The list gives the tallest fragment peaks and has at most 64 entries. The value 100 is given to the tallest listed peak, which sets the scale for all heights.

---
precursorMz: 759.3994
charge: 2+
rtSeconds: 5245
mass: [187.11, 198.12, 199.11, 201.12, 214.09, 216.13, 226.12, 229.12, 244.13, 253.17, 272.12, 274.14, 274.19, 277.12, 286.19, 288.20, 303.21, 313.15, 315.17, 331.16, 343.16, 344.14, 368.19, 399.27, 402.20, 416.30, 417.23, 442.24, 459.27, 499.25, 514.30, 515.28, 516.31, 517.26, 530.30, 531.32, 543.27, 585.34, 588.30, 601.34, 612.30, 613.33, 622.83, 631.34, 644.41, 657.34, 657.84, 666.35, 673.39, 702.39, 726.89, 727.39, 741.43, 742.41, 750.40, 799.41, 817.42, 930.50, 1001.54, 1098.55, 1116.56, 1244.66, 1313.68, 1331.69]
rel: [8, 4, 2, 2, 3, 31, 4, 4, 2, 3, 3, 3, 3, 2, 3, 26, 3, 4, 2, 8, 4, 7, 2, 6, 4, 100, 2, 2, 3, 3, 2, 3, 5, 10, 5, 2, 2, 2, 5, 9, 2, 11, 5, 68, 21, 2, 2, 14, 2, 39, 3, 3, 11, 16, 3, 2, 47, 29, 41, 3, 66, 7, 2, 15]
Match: SVSKDALDTAANAVR
Chance of being right: 99%
Modified residues: none | Chemical formula: C62H108N20O24 | Share of listed intensity explained: 55% | Bond coverage: 11 of 14 | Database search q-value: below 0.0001 | Protein match: ABC-type export system, membrane fusion protein (CT0553, Q8KEX9) | Location: 135-149 | Species: Chlorobaculum tepidum | Neutral mass: 1516.784 Da | Stretches of unproven order: S1-V2, N12-A13, V14-R15
Peak assignments:
* 274.19 = y(2)
* 459.27 = y(4)
* 530.30 = y(5)
* 601.34 = y(6)
* 702.39 = y(7)
* 817.42 = y(8)
* 930.50 = y(9)
* 1001.54 = y(10)
* 1116.56 = y(11)
* 1244.66 = y(12)
* 622.83 = y(12)²⁺
* 1331.69 = y(13)
* 666.35 = y(13)²⁺
* 187.11 = b(2)
* 274.14 = b(3)
* 517.26 = b(5)
* 588.30 = b(6)
* 442.24 = y(4)-NH3
* 799.41 = y(8)-H2O
* 1098.55 = y(11)-H2O
* 1313.68 = y(13)-H2O
* 657.34 = y(13)-H2O²⁺
* 657.84 = y(13)-NH3²⁺
* 499.25 = b(5)-H2O
* 750.40 = parent-H2O²⁺
* 198.12 = internal SK-H2O
* 201.12 = internal LD-CO
* 216.13 = internal SK
* 229.12 = internal LD
* 244.13 = internal KD
* 313.15 = internal SKD-H2O
* 315.17 = internal KDA
* 331.16 = internal SKD
* 402.20 = internal SKDA

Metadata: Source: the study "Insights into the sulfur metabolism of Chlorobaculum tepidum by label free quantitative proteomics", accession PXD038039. The sample is from Chlorobaculum tepidum TLS. Proteins were proteolysed with trypsin. The fragments were produced by HCD.